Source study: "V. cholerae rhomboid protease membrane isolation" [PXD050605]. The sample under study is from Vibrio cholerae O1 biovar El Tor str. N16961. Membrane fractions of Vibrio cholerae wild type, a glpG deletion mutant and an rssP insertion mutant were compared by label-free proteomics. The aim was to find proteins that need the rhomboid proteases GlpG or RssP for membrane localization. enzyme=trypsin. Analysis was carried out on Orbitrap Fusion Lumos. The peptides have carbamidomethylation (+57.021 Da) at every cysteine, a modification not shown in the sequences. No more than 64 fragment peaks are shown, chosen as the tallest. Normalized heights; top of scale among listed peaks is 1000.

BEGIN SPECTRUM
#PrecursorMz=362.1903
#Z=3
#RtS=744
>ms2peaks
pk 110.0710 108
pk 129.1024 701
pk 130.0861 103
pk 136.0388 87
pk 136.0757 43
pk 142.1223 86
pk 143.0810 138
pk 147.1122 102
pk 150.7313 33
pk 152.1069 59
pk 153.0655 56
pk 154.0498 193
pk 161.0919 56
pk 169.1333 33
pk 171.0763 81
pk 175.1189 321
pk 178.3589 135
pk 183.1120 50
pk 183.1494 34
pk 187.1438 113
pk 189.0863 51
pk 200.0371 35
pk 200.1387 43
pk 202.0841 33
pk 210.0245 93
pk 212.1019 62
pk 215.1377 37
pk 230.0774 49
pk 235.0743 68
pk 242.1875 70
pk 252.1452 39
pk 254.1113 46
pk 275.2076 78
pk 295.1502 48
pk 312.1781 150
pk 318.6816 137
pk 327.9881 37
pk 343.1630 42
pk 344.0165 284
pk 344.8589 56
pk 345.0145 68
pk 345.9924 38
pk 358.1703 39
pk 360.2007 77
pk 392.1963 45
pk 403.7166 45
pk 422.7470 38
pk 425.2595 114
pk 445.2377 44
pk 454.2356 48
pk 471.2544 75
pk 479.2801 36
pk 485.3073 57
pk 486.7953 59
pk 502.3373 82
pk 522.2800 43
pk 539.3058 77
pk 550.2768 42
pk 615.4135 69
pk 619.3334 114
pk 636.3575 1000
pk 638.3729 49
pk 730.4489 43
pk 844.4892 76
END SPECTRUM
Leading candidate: LTSM[Oxidation]PNLHR - 99%
Modifications: oxidation on M4
Molecular formula: C45H77N15O14S
Calculated monoisotopic mass: 1083.5495 Da
Error: -0.4 ppm
Share of listed intensity explained: 37%
Backbone bonds with an ion: 7 of 8
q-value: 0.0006
Protein match: Chemotaxis protein CheV (VC_2202, Q9KQ05)
Residues: 49-57
Species: Vibrio cholerae
Residues whose order the peaks leave open: L1-T2
Marked peaks:
175.12,y1+
312.18,y2+
425.26,y3+
539.31,y4+
636.36,y5+
318.68,y5++
392.20,y6++
215.14,b2+
295.15,y2-NH3+
522.28,y4-NH3+
619.33,y5-NH3+
360.20,y6-CH4SO++
187.14,a2+
110.07,immonium H